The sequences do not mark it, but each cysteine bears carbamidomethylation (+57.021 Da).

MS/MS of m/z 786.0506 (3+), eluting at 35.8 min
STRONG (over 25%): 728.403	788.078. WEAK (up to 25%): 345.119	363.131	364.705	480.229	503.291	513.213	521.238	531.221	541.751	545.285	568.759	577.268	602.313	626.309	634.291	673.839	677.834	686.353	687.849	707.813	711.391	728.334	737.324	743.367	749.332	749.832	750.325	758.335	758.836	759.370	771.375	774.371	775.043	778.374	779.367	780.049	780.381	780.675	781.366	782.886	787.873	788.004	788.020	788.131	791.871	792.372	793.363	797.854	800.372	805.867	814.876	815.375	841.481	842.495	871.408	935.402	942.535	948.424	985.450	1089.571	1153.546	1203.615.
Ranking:
1. GWHVDYINPANM(ox)TIPQTNLR	99%
Chemical formula: C104H158N30O31S | Monoisotopic mass: 2355.1430 Da | Intensity explained: 71% | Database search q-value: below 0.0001 | Observed mass: 2355.130 Da | Order taken from the database: G1-V4, D5-Y6, P15-Q16, T17-R20
Ions assigned:
503.291  y4
728.403  y6
364.705  y6^2
841.481  y7
942.535  y8
1089.571  y9
545.285  y9^2
1203.615  y10
602.313  y10^2
686.353  y12^2
743.367  y13^2
480.229  b4
758.335  b6
871.408  b7
985.450  b8
541.751  b9^2
1153.546  b10
577.268  b10^2
634.291  b11^2
707.813  b12^2
814.876  b14^2
677.834  y12-17^2
568.759  b10-17^2
749.332  b13-18^2
749.832  b13-17^2
805.867  b14-18^2
780.049  precursor-18^3
780.381  precursor-17^3
345.119  int. NM(ox)T-18
363.131  int. NM(ox)T
531.221  int. PANM(ox)T
815.375  b14^2+i

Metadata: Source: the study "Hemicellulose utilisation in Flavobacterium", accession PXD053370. The sample is from Flavobacterium sp. F52. Recorded for this sample: material: whole cells; medium: minimal A medium with glucose. Digestion of the proteins employed trypsin. Which instrument? Orbitrap Fusion.